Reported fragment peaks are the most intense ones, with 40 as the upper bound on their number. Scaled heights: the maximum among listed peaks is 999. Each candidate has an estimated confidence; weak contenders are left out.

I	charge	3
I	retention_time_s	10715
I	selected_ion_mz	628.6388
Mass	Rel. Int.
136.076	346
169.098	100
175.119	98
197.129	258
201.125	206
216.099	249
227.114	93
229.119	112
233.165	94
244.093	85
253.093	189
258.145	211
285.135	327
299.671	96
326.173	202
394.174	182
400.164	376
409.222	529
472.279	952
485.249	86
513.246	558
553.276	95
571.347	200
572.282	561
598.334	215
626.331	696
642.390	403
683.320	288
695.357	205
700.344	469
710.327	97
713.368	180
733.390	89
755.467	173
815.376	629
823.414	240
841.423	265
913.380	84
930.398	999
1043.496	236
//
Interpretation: FHDLLSQLDDQYSRF
Posterior probability: 99%
Modifications: none
Molecular formula: C85H122N22O27
Mass error: +5.1 ppm
Matched intensity: 71%
Cleavages seen: 11 of 14
Protein: Signal transducer and activator of transcription 1-alpha/beta (STAT1, P42224)
Position in protein: 57-71
Species: Homo sapiens
Precursor neutral mass: 1882.895 Da
Residues whose order the peaks leave open: F1-H2, S13-F15
Peak assignments: 930.398 is y7, 626.331 is b5, 815.376 is y6, 572.282 is y4, 513.246 is b4, 409.222 is y3, 700.344 is y5, 400.164 is b3, 136.076 is imm Y, 285.135 is b2, 683.320 is y5-NH3, 841.423 is b7, 216.099 is int(SQ), 823.414 is b7-H2O, 1043.496 is y8, 598.334 is a5, 201.125 is int(LS), 695.357 is b6-H2O, 253.093 is int(HD), 713.368 is b6, 229.119 is int(DL), 485.249 is a4, 244.093 is int(DQ), 913.380 is y7-NH3

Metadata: Species: Homo sapiens. Sample conditions: material: colon mucosa biopsy (sigmoid); clinical group: ulcerative colitis (non-inflamed tissue); method: nanoLC C18, Q Exactive Plus, positive DDA, label-free. Which fragmentation method? HCD.